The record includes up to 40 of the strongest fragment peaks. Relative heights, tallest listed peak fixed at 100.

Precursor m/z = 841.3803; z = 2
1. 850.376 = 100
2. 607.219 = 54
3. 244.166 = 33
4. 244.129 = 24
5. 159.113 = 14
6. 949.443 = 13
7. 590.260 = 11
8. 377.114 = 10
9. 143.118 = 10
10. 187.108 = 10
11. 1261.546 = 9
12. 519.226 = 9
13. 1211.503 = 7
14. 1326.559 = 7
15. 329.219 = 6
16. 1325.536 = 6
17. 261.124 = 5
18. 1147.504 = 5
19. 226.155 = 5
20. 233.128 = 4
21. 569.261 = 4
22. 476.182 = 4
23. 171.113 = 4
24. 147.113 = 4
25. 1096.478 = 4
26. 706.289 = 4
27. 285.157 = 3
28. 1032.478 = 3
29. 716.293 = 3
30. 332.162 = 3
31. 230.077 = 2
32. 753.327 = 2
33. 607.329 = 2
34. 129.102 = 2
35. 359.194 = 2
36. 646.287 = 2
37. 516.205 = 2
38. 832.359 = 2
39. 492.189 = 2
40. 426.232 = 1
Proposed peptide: SVGINDM[Oxidation]VPYAC[Carbamidomethyl]DPK, near certain, 99%
Mods: oxidation on M7 and carbamidomethylation on C12
Formula: C71H112N18O25S2
Intensity explained: 94%
Neutral mass: 1680.746 Da
Order taken from the database: S1-V2
Peak labels:
mz,ion
147.113,y_1
244.166,y_2
359.194,y_3
519.226,y_4
590.260,y_5
753.327,y_6
850.376,y_7
949.443,y_8
1096.478,y_9
1211.503,y_10
1325.536,y_11
187.108,b_2
244.129,b_3
129.102,y_1-18
226.155,y_2-18
832.359,y_7-18
1032.478,y_9-64
1147.504,y_10-64
1261.546,y_11-64
569.261,b_6-17
716.293,b_7-17
159.113,a_2
143.118,internal-GI-28
171.113,internal-GI
230.077,internal-ND
233.128,internal-PY-28
261.124,internal-PY
285.157,internal-GIN
332.162,internal-PYA
377.114,internal-NDM[Oxidation]
476.182,internal-NDM[Oxidation]V
492.189,internal-PYAC[Carbamidomethyl]
607.219,internal-PYAC[Carbamidomethyl]D

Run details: Species listed for the study: Spodoptera frugiperda and Trichoplusia ni. Sample conditions: strain: High Five; material: cells; extract: tryptic peptides, high pH reversed-phase prefractionated; method: MaxQuant Andromeda peak list, HCD FTMS. The enzyme used for digestion was trypsin. Fragment peaks have been charge-reduced to 1+ wherever their charge could be determined.